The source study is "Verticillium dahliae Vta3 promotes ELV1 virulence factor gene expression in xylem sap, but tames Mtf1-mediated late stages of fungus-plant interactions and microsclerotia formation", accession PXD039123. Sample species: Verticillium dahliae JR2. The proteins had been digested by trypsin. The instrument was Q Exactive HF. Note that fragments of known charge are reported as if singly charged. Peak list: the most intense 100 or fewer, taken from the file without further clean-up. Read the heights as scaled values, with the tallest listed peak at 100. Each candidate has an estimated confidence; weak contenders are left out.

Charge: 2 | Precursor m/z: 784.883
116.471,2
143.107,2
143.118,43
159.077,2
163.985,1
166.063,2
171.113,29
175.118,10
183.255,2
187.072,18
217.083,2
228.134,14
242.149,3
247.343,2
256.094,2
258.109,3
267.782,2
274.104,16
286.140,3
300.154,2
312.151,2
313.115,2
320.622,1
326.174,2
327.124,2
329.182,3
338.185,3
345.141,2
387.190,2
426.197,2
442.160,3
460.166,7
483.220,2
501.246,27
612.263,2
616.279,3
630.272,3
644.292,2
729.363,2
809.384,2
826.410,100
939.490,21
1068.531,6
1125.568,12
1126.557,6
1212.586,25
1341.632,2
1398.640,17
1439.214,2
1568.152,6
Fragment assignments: 175.118 [y1 +R] | 338.185 [y2 +Y] | 501.246 [y3 +Y] | 616.279 [y4 +D] | 729.363 [y5 +L] | 826.410 [y6 +P] | 939.490 [y7 +I] | 1125.568 [y9 +GE] | 1212.586 [y10 +S] | 1341.632 [y11 +E] | 1398.640 [y12 +G] | 171.113 [b2 +AV] | 228.134 [b3 +G] | 630.272 [b7] | 1068.531 [b11] | 809.384 [y6-NH3] | 426.197 [b5-H2O] | 483.220 [b6-H2O] | 612.263 [b7-H2O] | 143.118 [a2] | 159.077 [int. GE-CO] | 187.072 [int. GE] | 217.083 [int. ES] | 256.094 [int. GES-H2O] | 274.104 [int. GES] | 286.140 [int. VGE] | 300.154 [int. GEI] | 326.174 [int. PLD] | 387.190 [int. SGEI] | 442.160 [int. DYY]
Proposed sequence: AVGESGEIPLDYYR 0.99
Modified residues: none
Chemical formula: C70H105N17O24
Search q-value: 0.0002
Source protein: UDP-glucose 4-epimerase (BJF96_g8849, A0A2J8E370)
Protein's organism: Verticillium dahliae
Stretches of unproven order: A1-V2, G6-E7